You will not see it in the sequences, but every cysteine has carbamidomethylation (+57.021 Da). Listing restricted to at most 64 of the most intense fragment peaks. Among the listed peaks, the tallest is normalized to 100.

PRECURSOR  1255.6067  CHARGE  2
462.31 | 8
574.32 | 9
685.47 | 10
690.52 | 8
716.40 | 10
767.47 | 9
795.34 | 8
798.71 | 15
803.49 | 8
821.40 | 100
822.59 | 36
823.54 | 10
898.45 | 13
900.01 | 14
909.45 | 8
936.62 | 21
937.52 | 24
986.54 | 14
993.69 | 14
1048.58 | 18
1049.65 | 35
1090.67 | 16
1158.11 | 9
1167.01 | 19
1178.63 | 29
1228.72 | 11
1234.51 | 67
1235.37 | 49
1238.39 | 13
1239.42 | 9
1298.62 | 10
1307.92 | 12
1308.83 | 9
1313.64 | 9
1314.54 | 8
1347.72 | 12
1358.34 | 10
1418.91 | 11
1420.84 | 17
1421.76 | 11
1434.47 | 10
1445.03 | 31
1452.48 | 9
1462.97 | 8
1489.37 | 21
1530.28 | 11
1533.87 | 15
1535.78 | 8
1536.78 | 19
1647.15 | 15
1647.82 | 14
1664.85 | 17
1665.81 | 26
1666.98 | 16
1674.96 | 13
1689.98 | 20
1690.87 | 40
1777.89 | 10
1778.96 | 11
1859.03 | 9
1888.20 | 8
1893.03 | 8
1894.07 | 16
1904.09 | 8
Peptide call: [+43.0058]-AFKDIDIEDLEELDPDFIMAK
Conf.: 75%
Other candidates: AFK[+43.0058]DIDIEDLEELDPDFIMAK 10%
Explained peaks for the first candidate:
462.31 | 8 y4
574.32 | 9 ?
685.47 | 10 ?
690.52 | 8 ?
716.40 | 10 b6-NH3
767.47 | 9 ?
795.34 | 8 ?
798.71 | 15 ?
803.49 | 8 y7-H2O
821.40 | 100 y7
822.59 | 36 y7 13C
823.54 | 10 ?
898.45 | 13 ?
900.01 | 14 ?
909.45 | 8 ?
936.62 | 21 y8
937.52 | 24 ?
986.54 | 14 ?
993.69 | 14 ?
1048.58 | 18 ?
1049.65 | 35 y9
1090.67 | 16 b9
1158.11 | 9 ?
1167.01 | 19 ?
1178.63 | 29 y10
1228.72 | 11 ?
1234.51 | 67 ?
1235.37 | 49 ?
1238.39 | 13 ?
1239.42 | 9 ?
1298.62 | 10 ?
1307.92 | 12 y11
1308.83 | 9 y11 13C
1313.64 | 9 ?
1314.54 | 8 ?
1347.72 | 12 ?
1358.34 | 10 ?
1418.91 | 11 ?
1420.84 | 17 y12
1421.76 | 11 y12 13C
1434.47 | 10 ?
1445.03 | 31 ?
1452.48 | 9 ?
1462.97 | 8 ?
1489.37 | 21 ?
1530.28 | 11 ?
1533.87 | 15 ?
1535.78 | 8 y13
1536.78 | 19 ?
1647.15 | 15 ?
1647.82 | 14 y14-NH3
1664.85 | 17 y14
1665.81 | 26 ?
1666.98 | 16 ?
1674.96 | 13 ?
1689.98 | 20 b14
1690.87 | 40 ?
1777.89 | 10 y15
1778.96 | 11 y15 13C
1859.03 | 9 ?
1888.20 | 8 ?
1893.03 | 8 y16
1894.07 | 16 ?
1904.09 | 8 ?

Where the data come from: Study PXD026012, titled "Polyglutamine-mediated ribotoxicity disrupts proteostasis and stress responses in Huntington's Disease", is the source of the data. Species listed for the study: Homo sapiens and Mus musculus. Sample details: method: CID, ion trap MS/MS peak list (MaxQuant). The protease used was trypsin. Low-resolution MS/MS; allow 0.5 m/z on fragment masses.